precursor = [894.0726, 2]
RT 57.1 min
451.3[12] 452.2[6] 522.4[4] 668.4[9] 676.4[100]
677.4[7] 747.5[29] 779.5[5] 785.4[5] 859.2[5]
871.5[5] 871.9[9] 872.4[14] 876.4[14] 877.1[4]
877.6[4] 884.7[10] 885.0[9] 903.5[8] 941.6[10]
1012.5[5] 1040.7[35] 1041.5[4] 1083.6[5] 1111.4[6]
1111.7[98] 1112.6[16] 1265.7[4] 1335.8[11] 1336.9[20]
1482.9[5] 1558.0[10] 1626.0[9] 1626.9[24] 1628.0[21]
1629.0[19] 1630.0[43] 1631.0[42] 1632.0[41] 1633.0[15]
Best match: [TMTpro]-FK[TMTpro]GVAPGAK[TMTpro] - near certain
PTMs: a TMTpro tag on the N-terminus, a TMTpro tag on K2 and a TMTpro tag on K9
Calculated monoisotopic mass: 1786.1287 Da
Mass error: +1.1 ppm
Explained intensity: 55%
Bond coverage: 7 of 8
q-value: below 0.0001
Order taken from the database: P6-G7
Labelled peaks:
451.3[12] [y1] 452.2[6] [unknown] 522.4[4] [y2] 668.4[9] [y8 2+] 676.4[100] [y4]
677.4[7] [y4 13C] 747.5[29] [y5] 779.5[5] [unknown] 785.4[5] [unknown] 859.2[5] [unknown]
871.5[5] [unknown] 871.9[9] [unknown] 872.4[14] [unknown] 876.4[14] [unknown] 877.1[4] [unknown]
877.6[4] [unknown] 884.7[10] [b2] 885.0[9] [prec-H2O 2+] 903.5[8] [y7] 941.6[10] [b3]
1012.5[5] [unknown] 1040.7[35] [b4] 1041.5[4] [unknown] 1083.6[5] [a5] 1111.4[6] [unknown]
1111.7[98] [b5] 1112.6[16] [b5 13C] 1265.7[4] [b7] 1335.8[11] [y8] 1336.9[20] [b8]
1482.9[5] [unknown] 1558.0[10] [unknown] 1626.0[9] [unknown] 1626.9[24] [unknown] 1628.0[21] [unknown]
1629.0[19] [unknown] 1630.0[43] [unknown] 1631.0[42] [unknown] 1632.0[41] [unknown] 1633.0[15] [unknown]

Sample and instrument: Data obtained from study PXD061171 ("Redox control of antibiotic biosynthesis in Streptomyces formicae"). Sampled organism(s): Streptomyces formicae. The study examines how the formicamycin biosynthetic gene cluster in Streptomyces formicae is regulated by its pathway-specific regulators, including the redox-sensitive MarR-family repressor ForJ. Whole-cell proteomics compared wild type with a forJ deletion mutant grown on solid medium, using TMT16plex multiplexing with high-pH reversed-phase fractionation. Conditions of this sample: material: whole-cell biomass; medium: SFM agar; time: 5 days growth. Enzyme: trypsin. Instrument = Orbitrap Eclipse; fragmentation = CID. Fragment tolerance: 0.5 m/z.